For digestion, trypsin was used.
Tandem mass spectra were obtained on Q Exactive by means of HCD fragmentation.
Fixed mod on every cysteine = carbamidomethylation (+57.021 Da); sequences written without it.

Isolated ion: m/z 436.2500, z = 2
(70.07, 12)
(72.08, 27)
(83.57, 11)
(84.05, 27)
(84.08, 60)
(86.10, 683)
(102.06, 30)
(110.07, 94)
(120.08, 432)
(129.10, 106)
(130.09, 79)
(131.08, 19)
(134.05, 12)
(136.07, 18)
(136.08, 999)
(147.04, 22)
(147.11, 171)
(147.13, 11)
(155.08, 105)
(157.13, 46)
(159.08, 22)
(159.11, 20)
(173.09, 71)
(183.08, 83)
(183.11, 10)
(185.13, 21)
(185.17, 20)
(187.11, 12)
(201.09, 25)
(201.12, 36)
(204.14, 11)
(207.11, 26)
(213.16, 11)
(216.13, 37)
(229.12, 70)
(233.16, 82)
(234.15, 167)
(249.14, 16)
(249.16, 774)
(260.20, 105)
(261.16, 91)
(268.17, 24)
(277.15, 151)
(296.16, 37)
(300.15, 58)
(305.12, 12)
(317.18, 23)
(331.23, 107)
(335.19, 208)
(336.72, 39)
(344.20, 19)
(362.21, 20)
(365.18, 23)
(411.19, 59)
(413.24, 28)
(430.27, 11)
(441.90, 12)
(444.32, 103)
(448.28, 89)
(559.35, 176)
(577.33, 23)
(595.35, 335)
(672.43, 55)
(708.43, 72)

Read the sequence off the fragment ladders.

A neutral mass of 870.485 Da follows from the precursor at m/z 436.2500 with charge 2+.

y ladder (C-terminus first), start = water + proton (19.018):
y1 147.11: +128.09 = K
y2 234.15: +87.04 = S
y3 335.19: +101.04 = T
y4 448.28: +113.09 = L/I
y5 595.35: +147.07 = F
y6 708.43: +113.08 = L/I
Taking the last y ion from MH+ leaves 163.06 = Y

The matching peptide is YLFLTSK; 870.485 Da is its calculated mass. Caveat: nothing in these steps tells L from I.

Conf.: near certain, 99%
Peak assignments: {"84.08": "imm(K-NH3)", "86.10": "imm(L/I)", "120.08": "imm(F)", "129.10": "y1-H2O", "130.09": "y1-NH3", "136.08": "imm(Y)", "147.11": "y1", "216.13": "y2-H2O", "233.16": "LF-CO internal", "234.15": "y2", "249.16": "a2", "261.16": "LF internal", "277.15": "b2", "317.18": "y3-H2O", "335.19": "y3", "344.20": "FLT-H2O internal", "362.21": "FLT internal", "430.27": "y4-H2O", "448.28": "y4", "577.33": "y5-H2O", "595.35": "y5", "708.43": "y6"}